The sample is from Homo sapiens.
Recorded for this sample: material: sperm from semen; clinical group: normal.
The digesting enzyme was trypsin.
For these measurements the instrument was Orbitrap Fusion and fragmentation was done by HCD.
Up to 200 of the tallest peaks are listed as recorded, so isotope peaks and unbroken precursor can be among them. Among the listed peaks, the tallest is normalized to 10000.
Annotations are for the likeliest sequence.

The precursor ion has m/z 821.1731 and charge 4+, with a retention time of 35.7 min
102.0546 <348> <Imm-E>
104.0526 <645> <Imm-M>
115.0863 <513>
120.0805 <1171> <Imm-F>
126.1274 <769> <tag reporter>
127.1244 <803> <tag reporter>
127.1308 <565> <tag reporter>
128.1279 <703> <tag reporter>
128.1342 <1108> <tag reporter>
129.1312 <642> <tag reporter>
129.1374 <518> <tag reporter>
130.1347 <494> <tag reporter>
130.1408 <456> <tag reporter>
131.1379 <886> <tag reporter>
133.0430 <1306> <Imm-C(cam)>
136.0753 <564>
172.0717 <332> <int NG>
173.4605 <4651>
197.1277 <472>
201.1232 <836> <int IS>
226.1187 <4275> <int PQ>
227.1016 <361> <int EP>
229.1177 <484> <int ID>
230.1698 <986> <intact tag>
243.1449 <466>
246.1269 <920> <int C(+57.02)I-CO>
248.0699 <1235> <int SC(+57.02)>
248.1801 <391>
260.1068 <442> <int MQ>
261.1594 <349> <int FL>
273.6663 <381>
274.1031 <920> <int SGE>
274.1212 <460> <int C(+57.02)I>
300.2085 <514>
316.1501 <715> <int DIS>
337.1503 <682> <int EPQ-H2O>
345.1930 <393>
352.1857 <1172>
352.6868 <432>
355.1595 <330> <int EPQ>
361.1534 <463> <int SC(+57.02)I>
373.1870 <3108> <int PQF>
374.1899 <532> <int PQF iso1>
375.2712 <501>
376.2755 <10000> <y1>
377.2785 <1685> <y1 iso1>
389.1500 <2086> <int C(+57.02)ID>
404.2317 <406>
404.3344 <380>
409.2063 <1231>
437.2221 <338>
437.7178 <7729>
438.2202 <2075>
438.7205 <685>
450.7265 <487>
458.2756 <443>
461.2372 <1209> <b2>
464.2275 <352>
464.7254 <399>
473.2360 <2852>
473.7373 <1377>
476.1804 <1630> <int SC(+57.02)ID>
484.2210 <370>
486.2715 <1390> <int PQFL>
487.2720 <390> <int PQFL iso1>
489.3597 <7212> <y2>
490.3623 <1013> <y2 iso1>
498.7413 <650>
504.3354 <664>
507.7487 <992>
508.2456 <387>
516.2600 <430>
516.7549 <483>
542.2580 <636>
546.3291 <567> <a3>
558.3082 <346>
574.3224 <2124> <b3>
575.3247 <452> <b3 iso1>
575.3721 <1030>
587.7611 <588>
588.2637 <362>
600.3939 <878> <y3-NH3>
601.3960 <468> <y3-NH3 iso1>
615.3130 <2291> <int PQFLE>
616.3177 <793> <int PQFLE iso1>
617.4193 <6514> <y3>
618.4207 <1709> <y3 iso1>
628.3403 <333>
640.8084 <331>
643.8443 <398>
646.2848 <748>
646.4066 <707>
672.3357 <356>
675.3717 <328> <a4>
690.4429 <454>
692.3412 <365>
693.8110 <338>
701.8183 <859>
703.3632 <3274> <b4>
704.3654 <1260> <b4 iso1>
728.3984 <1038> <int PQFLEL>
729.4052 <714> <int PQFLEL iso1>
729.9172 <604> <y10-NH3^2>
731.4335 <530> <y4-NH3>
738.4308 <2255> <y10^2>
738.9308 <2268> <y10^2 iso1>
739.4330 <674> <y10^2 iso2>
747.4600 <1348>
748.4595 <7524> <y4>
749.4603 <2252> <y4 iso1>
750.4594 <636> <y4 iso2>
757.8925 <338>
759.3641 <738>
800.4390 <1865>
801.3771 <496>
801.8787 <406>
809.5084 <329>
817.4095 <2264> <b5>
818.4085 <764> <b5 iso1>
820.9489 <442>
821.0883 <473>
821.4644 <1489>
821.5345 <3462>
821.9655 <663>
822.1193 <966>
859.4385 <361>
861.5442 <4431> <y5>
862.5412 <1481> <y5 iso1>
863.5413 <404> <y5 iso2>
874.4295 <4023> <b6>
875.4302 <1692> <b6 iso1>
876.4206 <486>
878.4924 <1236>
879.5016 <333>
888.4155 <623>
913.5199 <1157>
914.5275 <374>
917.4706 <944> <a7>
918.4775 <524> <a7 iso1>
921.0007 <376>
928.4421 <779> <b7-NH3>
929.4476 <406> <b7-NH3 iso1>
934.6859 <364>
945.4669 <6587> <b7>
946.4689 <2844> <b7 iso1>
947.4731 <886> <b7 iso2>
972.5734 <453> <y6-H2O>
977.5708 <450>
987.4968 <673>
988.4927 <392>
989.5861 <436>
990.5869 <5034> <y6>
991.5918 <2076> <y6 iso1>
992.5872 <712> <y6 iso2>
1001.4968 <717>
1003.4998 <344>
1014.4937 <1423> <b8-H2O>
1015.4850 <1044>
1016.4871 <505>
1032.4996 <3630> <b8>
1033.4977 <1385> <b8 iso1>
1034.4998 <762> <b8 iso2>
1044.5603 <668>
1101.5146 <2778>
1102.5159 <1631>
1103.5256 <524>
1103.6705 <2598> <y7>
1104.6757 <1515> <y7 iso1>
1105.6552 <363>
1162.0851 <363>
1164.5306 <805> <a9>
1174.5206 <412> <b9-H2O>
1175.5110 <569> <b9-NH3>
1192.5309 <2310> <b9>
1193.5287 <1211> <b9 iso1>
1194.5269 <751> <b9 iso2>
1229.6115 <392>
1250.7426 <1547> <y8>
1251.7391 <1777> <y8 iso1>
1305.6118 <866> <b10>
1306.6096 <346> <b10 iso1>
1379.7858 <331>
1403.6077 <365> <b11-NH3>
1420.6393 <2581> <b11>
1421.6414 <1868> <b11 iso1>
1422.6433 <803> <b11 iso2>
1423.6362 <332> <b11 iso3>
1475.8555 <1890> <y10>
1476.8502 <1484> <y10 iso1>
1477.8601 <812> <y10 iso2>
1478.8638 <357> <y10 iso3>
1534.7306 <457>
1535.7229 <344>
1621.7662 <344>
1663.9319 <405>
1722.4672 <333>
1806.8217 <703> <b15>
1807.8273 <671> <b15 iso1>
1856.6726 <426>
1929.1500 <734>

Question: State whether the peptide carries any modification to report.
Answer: Yes, it carries a TMT 6/10/11-plex tag on the N-terminus, carbamidomethylation on C2, carbamidomethylation on C9 and a TMT 6/10/11-plex tag on K25.

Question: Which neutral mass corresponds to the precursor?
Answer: The value is 3280.663 Da, the product of (m/z − 1.00728) and 4.

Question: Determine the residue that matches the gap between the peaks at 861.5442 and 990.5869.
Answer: The gap equals 129.0427 and corresponds to glutamate (E), which has a residue mass of 129.0426.

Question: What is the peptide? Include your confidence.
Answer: (+229.16)-AC(+57.02)IENGASC(+57.02)IDISGEPQFLELMQLK(+229.16) (0.99)

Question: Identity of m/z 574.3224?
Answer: The peak at m/z 574.3224 belongs to b3, i.e. the first 3 residues (ACI), charge 1+.

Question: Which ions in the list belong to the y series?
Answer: y1, y2, y3, y4, y5, y6, y7, y8 and y10.